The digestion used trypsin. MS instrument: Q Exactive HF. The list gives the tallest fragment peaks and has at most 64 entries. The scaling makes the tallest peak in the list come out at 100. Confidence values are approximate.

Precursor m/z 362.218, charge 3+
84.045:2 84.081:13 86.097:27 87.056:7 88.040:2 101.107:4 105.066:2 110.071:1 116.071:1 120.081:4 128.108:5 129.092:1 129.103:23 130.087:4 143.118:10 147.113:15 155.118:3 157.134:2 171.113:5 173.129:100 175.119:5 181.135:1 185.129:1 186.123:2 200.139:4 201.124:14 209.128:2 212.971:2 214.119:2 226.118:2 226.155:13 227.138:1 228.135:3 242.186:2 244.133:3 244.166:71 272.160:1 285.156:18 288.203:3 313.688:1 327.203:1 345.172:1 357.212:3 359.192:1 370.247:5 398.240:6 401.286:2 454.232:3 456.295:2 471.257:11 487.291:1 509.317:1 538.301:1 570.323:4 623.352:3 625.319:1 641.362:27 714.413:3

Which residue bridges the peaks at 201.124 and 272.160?
The gap is 71.036, which matches alanine (A), residue mass 71.037.

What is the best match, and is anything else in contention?
SIAVNIKDPK
How sure: high
Lower-ranked matches: none

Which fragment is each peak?
147.113 is y1, 244.166 is y2, 359.192 is y3, 487.291 is y4, 714.413 is y6, 201.124 is b2, 272.160 is b3, 129.103 is y1-H2O, 130.087 is y1-NH3, 226.155 is y2-H2O, 227.138 is y2-NH3, 398.240 is y7-H2O++, 173.129 is a2, 143.118 is int(AV-CO), 157.134 is int(IA-CO), 171.113 is int(AV), 185.129 is int(IA), 186.123 is int(VN-CO), 200.139 is int(NI-CO), 214.119 is int(VN), 228.135 is int(NI), 242.186 is int(IK), 285.156 is int(AVN), 327.203 is int(VNI), 357.212 is int(IKD), 471.257 is int(NIKD), 84.081 is immonium K-NH3, 86.097 is immonium L/I, 87.056 is immonium N, 88.040 is immonium D, 101.107 is immonium K

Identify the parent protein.
Succinyl-CoA:glutarate CoA-transferase (SUGCT, A0AAF6DME1), residues 105 to 114.

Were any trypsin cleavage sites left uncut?
Missed after K7; count 1.

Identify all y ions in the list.
y1, y2, y3, y4 and y6.

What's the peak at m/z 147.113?
m/z 147.113 is due to y1, that is, the last residue (K), charge 1+.